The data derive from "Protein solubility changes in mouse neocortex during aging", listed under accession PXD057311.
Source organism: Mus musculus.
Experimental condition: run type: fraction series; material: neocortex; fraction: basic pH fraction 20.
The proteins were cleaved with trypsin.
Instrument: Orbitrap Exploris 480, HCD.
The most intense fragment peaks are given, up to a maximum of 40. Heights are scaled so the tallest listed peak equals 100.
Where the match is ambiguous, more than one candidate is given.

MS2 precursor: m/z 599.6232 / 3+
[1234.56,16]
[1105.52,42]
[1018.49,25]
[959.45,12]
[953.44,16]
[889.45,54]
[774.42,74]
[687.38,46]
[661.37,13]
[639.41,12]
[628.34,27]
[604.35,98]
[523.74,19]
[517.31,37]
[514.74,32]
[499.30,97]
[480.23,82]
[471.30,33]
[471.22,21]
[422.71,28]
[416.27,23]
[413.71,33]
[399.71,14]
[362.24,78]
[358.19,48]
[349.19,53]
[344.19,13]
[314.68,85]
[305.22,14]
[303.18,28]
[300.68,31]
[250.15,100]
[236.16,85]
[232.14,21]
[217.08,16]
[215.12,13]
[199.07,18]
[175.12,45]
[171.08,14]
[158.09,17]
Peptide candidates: {"[TMTpro]-GHESEDSM[Oxidation]STLAGR": "99%"}
Elemental formula: C65[13C]7H118N20[15N]2O29S | Calculated mass: 1795.8331 Da | Precursor mass error: +8.1 ppm | Protein's organism: Mus musculus | Order not fixed by the main ion series: none
Ions assigned:
| m/z | ion |
|---|---|
| 158.09 | y1-NH3 |
| 175.12 | y1 |
| 199.07 | int(ES-H2O) |
| 215.12 | y2-NH3 |
| 217.08 | int(ES) |
| 232.14 | y2 |
| 250.15 | b2++ |
| 303.18 | y3 |
| 305.22 | intact tag |
| 314.68 | b3++ |
| 349.19 | b4-H2O++ |
| 358.19 | b4++ |
| 362.24 | b1 |
| 413.71 | b5-H2O++ |
| 416.27 | y4 |
| 422.71 | b5++ |
| 471.22 | b6-H2O++ |
| 471.30 | a2 |
| 480.23 | b6++ |
| 499.30 | b2 |
| 514.74 | b7-H2O++ |
| 517.31 | y5 |
| 523.74 | b7++ |
| 604.35 | y6 |
| 628.34 | b3 |
| 687.38 | y7-CH4SO |
| 774.42 | y8-CH4SO |
| 889.45 | y9-CH4SO |
| 953.44 | y9 |
| 959.45 | b6 |
| 1018.49 | y10-CH4SO |
| 1105.52 | y11-CH4SO |
| 1234.56 | y12-CH4SO |